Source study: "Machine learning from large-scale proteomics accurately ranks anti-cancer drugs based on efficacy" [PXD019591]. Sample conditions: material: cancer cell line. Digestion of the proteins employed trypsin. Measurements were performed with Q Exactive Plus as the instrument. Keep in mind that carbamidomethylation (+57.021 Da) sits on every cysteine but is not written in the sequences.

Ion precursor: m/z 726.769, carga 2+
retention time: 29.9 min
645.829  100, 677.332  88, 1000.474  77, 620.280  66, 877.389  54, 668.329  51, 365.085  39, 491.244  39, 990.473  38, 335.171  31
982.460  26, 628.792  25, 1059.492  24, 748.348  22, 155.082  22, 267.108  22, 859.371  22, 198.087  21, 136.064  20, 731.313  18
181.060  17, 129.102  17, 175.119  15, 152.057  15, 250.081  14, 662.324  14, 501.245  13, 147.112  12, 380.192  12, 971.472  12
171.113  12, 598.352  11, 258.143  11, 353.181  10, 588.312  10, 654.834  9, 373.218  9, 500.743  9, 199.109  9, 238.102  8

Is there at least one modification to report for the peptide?
Yes. What should be reported: phosphorylation on S1 and phosphorylation on S3.

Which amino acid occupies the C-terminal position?
Residue: lysine (K).

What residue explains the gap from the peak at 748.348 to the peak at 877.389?
The gap amounts to 129.041; the matching residue is glutamate (E) at residue mass 129.043.

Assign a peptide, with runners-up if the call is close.
1. S(ph)QS(ph)IEQESQEK (prob. 99%)

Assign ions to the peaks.
  620.28 y5
  877.39 y7
  365.09 b3-H3PO4
  491.24 y4
  990.47 y8
  1059.49 y9-H3PO4
  748.35 y6
  859.37 y7-H2O
  198.09 b2-H3PO4
  731.31 y6-NH3
  129.10 y1-H2O
  147.11 y1
  258.14 y2-H2O

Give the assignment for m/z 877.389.
At m/z 877.389 the ion is y7, which denotes the last 7 residues (EQESQEK), charge 1+.